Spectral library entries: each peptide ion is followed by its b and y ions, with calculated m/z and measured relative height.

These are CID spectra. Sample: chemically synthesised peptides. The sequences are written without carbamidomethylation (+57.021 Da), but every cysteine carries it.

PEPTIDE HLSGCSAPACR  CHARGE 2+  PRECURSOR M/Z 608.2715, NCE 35
(175.12, 1) (y1)
(251.15, 41) (b2)
(278.12, 1) (b5 2+)
(287.64, 1) (y5 2+)
(335.15, 1) (y2)
(338.18, 3) (b3)
(357.16, 1) (b7 2+)
(395.20, 1) (b4)
(405.68, 1) (b8 2+)
(406.19, 1) (y3)
(411.17, 1) (y7 2+)
(439.68, 1) (y8 2+)
(483.20, 1) (y9 2+)
(503.24, 18) (y4)
(521.22, 1) (b10 2+)
(539.74, 4) (y10 2+)
(555.23, 4) (b5)
(574.28, 5) (y5)
(642.27, 2) (b6)
(661.31, 8) (y6)
(713.30, 9) (b7)
(810.36, 1) (b8)
(821.34, 4) (y7)
(878.36, 23) (y8)
(881.39, 1) (b9)
(965.39, 100) (y9)
(1041.42, 1) (b10)
(1078.48, 12) (y10)

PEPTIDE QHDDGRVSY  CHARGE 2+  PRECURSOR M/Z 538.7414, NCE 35
(182.08, 18) (y1)
(266.12, 15) (b2)
(269.11, 33) (y2)
(277.10, 1) (b5 2+)
(291.16, 1) (y5 2+)
(355.15, 1) (b6 2+)
(368.18, 10) (y3)
(381.15, 8) (b3)
(404.69, 3) (b7 2+)
(406.18, 2) (y7 2+)
(448.20, 43) (b8 2+)
(474.71, 29) (y8 2+)
(496.18, 9) (b4)
(581.30, 62) (y5)
(696.33, 48) (y6)
(709.30, 3) (b6)
(808.37, 5) (b7)
(811.36, 100) (y7)
(895.40, 4) (b8)
(948.42, 1) (y8)

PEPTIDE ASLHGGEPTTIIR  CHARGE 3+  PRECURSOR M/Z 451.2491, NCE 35
(159.08, 2) (b2)
(175.12, 5) (y1)
(201.15, 5) (y3 2+)
(205.11, 1) (b4 2+)
(233.62, 1) (b5 2+)
(251.67, 12) (y4 2+)
(262.13, 1) (b6 2+)
(272.16, 1) (b3)
(288.20, 23) (y2)
(302.19, 1) (y5 2+)
(326.66, 15) (b7 2+)
(350.72, 100) (y6 2+)
(375.18, 25) (b8 2+)
(401.29, 37) (y3)
(409.22, 14) (b4)
(415.24, 4) (y7 2+)
(425.71, 55) (b9 2+)
(466.24, 3) (b5)
(472.26, 2) (y9 2+)
(476.23, 17) (b10 2+)
(502.33, 59) (y4)
(532.77, 11) (b11 2+)
(540.79, 2) (y10 2+)
(589.31, 4) (b12 2+)
(597.34, 6) (y11 2+)
(603.38, 13) (y5)
(640.85, 3) (y12 2+)
(652.30, 72) (b7)
(700.44, 8) (y6)
(749.36, 1) (b8)
(829.48, 1) (y7)
(850.41, 6) (b9)
(943.52, 1) (y9)
(951.45, 1) (b10)
(1064.54, 1) (b11)

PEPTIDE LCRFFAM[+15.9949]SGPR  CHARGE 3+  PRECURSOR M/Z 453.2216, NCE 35
(165.10, 1) (y3 2+)
(175.12, 4) (y1)
(208.62, 2) (y4 2+)
(272.17, 7) (y2)
(274.12, 11) (b2)
(282.13, 14) (y5 2+)
(289.15, 2) (b4 2+)
(317.65, 14) (y6 2+)
(329.19, 21) (y3)
(362.68, 14) (b5 2+)
(391.19, 4) (y7 2+)
(398.20, 20) (b6 2+)
(416.23, 70) (y4)
(430.22, 6) (b3)
(464.72, 2) (y8 2+)
(471.72, 18) (b7 2+)
(515.24, 6) (b8 2+)
(542.77, 71) (y9 2+)
(563.26, 58) (y5)
(577.29, 6) (b4)
(592.27, 5) (b10 2+)
(622.79, 100) (y10 2+)
(634.30, 22) (y6)
(724.36, 13) (b5)
(781.37, 3) (y7)
(795.40, 16) (b6)
(928.43, 1) (y8)
(942.43, 1) (b7)

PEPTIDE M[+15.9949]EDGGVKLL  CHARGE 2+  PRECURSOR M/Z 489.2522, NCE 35
(245.19, 35) (y2)
(265.19, 1) (y5 2+)
(277.09, 19) (b2)
(351.21, 1) (y7 2+)
(367.16, 8) (b7 2+)
(373.28, 44) (y3)
(392.11, 32) (b3)
(423.70, 100) (b8 2+)
(449.13, 8) (b4)
(472.35, 12) (y4)
(506.16, 4) (b5)
(529.37, 7) (y5)
(586.39, 30) (y6)
(605.22, 42) (b6)
(701.42, 54) (y7)
(733.32, 65) (b7)
(830.46, 5) (y8)
(846.40, 47) (b8)

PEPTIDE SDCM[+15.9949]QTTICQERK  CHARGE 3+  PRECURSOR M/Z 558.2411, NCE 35
(203.07, 6) (b2)
(280.66, 1) (y4 2+)
(303.21, 6) (y2)
(360.68, 7) (y5 2+)
(363.10, 5) (b3)
(417.22, 3) (y6 2+)
(432.26, 2) (y3)
(467.74, 9) (y7 2+)
(510.13, 5) (b4)
(518.27, 20) (y8 2+)
(582.30, 22) (y9 2+)
(638.19, 4) (b5)
(655.81, 48) (y10 2+)
(720.35, 4) (y5)
(735.83, 100) (y11 2+)
(739.24, 2) (b6)
(763.81, 2) (b12 2+)
(793.34, 8) (y12 2+)
(833.43, 1) (y6)
(840.29, 2) (b7)
(934.48, 1) (y7)
(953.37, 1) (b8)
(1035.53, 1) (y8)
(1113.40, 1) (b9)
(1163.58, 1) (y9)
(1241.46, 1) (b10)

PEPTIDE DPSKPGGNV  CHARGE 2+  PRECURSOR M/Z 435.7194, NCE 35
(213.09, 73) (b2)
(232.13, 5) (y2)
(263.14, 1) (b5 2+)
(289.15, 2) (y3)
(291.65, 1) (b6 2+)
(300.12, 32) (b3)
(329.68, 7) (y7 2+)
(346.17, 2) (y4)
(377.18, 36) (b8 2+)
(378.21, 81) (y8 2+)
(428.21, 60) (b4)
(443.22, 94) (y5)
(525.27, 2) (b5)
(571.32, 31) (y6)
(582.29, 2) (b6)
(639.31, 9) (b7)
(658.35, 100) (y7)
(753.35, 18) (b8)
(755.40, 10) (y8)

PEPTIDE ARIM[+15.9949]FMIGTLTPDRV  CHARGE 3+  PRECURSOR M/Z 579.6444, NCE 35
(171.12, 1) (b3 2+)
(228.15, 2) (b2)
(243.64, 8) (y4 2+)
(274.19, 8) (y2)
(294.16, 3) (y5 2+)
(318.17, 2) (b5 2+)
(383.69, 23) (b6 2+)
(389.21, 5) (y3)
(401.23, 4) (y7 2+)
(429.74, 5) (y8 2+)
(440.23, 17) (b7 2+)
(468.74, 8) (b8 2+)
(486.27, 95) (y4)
(486.28, 95) (y9 2+)
(488.26, 8) (b4)
(519.27, 17) (b9 2+)
(551.80, 48) (y10 2+)
(587.31, 56) (y5)
(625.33, 4) (y11 2+)
(626.33, 100) (b11 2+)
(635.33, 1) (b5)
(698.85, 35) (y12 2+)
(700.40, 11) (y6)
(732.37, 3) (b13 2+)
(755.39, 6) (y13 2+)
(766.37, 15) (b6)
(801.45, 11) (y7)
(810.42, 34) (b14 2+)
(833.44, 2) (y14 2+)
(858.47, 3) (y8)
(879.46, 14) (b7)
(936.48, 3) (b8)
(971.55, 2) (y9)
(1037.53, 6) (b9)
(1102.59, 1) (y10)
(1150.61, 1) (b10)
(1251.66, 1) (b11)